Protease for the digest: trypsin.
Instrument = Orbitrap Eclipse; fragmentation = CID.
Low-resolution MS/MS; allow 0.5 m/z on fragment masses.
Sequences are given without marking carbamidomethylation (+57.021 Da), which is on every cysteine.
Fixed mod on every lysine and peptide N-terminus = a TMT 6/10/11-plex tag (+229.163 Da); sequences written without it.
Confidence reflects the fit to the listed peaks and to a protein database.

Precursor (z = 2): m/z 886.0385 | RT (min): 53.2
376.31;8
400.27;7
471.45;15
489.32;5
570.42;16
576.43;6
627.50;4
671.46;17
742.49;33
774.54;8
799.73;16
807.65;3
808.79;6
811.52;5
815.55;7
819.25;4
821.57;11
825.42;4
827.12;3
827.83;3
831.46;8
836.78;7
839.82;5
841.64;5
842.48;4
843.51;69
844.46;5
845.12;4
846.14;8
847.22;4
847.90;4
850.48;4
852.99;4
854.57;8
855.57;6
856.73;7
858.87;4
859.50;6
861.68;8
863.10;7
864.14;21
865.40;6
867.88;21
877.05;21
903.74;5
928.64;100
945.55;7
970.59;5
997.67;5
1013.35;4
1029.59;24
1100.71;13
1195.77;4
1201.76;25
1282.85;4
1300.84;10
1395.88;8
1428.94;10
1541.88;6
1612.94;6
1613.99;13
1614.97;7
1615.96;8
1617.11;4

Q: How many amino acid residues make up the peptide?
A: Peptide length = 14 residues.

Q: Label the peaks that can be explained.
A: 376.31 is y1, 489.32 is y2, 576.43 is y3, 774.54 is y5, 831.46 is y6, 928.64 is y7, 1029.59 is y8, 1100.71 is y9, 1201.76 is y10, 1300.84 is y11, 1428.94 is y13, 400.27 is b2, 471.45 is b3, 570.42 is b4, 671.46 is b5, 742.49 is b6, 843.51 is b7, 997.67 is b9, 1195.77 is b11, 1395.88 is b13, 815.55 is a7, 877.05 is precursor-H2O 2+, 844.46 is b7 13C

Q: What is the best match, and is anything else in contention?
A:
#1 LGAVTATPGPTSLK - 99%

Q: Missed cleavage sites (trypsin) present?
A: Count: 0.

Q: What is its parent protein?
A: Zinc finger protein 512 (Znf512, Q69Z99), residues 5 to 18 (shared; other genes: 1).